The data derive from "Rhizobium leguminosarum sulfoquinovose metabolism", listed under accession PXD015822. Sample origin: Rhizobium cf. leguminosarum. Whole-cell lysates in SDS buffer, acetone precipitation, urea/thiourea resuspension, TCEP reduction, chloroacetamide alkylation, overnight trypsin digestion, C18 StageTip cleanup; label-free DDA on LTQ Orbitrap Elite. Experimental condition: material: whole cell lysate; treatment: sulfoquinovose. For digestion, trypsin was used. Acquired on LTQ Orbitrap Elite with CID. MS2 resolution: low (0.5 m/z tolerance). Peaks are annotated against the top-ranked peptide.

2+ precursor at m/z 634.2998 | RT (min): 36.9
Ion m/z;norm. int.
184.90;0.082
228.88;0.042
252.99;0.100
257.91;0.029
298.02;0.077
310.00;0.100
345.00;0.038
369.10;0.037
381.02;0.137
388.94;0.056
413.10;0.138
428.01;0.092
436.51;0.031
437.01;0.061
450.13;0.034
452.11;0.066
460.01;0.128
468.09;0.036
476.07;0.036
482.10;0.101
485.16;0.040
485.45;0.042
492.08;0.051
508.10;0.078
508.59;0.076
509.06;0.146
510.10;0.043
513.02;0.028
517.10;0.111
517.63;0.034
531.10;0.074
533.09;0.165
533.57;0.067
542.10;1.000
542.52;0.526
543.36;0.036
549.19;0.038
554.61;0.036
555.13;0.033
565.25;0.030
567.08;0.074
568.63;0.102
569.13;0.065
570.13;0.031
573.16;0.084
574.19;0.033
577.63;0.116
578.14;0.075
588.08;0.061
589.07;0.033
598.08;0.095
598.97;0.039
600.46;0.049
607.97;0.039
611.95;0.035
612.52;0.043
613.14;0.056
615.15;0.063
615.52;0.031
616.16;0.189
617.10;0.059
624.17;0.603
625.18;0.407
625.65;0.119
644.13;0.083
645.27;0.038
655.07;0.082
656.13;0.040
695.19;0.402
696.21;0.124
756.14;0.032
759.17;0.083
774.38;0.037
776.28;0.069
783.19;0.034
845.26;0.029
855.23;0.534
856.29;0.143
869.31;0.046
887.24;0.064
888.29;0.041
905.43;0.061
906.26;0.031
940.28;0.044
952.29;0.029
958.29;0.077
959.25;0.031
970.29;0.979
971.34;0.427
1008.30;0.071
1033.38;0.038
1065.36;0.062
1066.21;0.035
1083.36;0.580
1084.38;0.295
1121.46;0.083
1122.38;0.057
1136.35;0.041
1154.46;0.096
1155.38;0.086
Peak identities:
y2 +YK: 310.00
y3 +A: 381.02
y4 +A: 452.11
y5 +G: 509.06
y6 +N[+0.9840]: 624.17
y7 +A: 695.19
y8 +C[+57.0215]: 855.23
y8++: 428.01
y9 +D: 970.29
y10 +I: 1083.36
y10++: 542.10
y11 +A: 1154.46
y11++: 577.63
b2 +IA: 184.90
b3 +I: 298.02
b4 +D: 413.10
b5 +C[+57.0215]: 573.16
b6 +A: 644.13
b7 +N[+0.9840]: 759.17
b9 +GA: 887.24
b10 +A: 958.29
b11 +Y: 1121.46
y5-NH3: 492.08
y9-H2O: 952.29
y10-H2O: 1065.36
y10-H2O++: 533.09
y11-H2O: 1136.35
y11-H2O++: 568.63
b5-H2O: 555.13
b9-H2O: 869.31
b10-H2O: 940.28
a6: 616.16
y5 iso1: 510.10
b5 iso1: 574.19
b6 iso1: 645.27
y7 iso1: 696.21
y8 iso1: 856.29
b9 iso1: 888.29
b10 iso1: 959.25
y9 iso1: 971.34
y10-H2O iso1: 1066.21
y10 iso1: 1084.38
b11 iso1: 1122.38
y11 iso1: 1155.38
Peptide candidates:
- IAIDC[+57.0215]AN[+0.9840]GAAYK (confident)
Chemical formula: C54H86N14O19S; Explained intensity: 67%; Bond coverage: 11 of 11; Neutral mass: 1266.585 Da